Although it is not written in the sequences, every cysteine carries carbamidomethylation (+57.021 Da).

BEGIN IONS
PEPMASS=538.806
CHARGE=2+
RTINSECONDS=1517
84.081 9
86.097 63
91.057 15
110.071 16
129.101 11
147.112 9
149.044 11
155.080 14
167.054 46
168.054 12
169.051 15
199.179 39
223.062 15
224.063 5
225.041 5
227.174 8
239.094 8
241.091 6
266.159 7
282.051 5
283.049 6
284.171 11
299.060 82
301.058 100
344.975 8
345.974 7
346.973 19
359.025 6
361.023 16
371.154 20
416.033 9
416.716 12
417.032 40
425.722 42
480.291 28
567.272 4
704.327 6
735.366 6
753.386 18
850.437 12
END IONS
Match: LLPGTDPVHK
Confidence: firm, 99%
Lower-ranked matches: nothing close
PTMs: none; Matched intensity: 40%; Backbone bonds with an ion: 5 of 9; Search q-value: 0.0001; Order taken from the database: G4-D6, P7-V8
Peak annotations: 84.081 immonium K-NH3, 86.097 immonium L/I, 110.071 immonium H, 129.101 y1-H2O, 147.112 y1, 199.179 a2, 227.174 b2, 266.159 y2-H2O, 284.171 y2, 371.154 internal PGTD, 416.716 y8-H2O²⁺, 425.722 y8²⁺, 480.291 y4, 567.272 internal PGTDPV, 753.386 y7, 850.437 y8

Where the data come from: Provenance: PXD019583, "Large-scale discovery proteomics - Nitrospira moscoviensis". Sample: Nitrospira moscoviensis. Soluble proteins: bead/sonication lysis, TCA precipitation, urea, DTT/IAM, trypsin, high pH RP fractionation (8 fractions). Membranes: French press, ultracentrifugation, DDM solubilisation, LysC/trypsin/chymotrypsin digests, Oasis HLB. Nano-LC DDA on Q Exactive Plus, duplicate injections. Sample conditions: run type: fraction series; strain: M-1; genome: NZ_CP011801.1; material: cells; medium: NOB mineral salts medium with nitrite; setting: membrane bioreactor, steady state; extract: soluble protein fraction, high pH reversed-phase fractionated; fraction: high pH fraction 4. The digest was prepared with trypsin.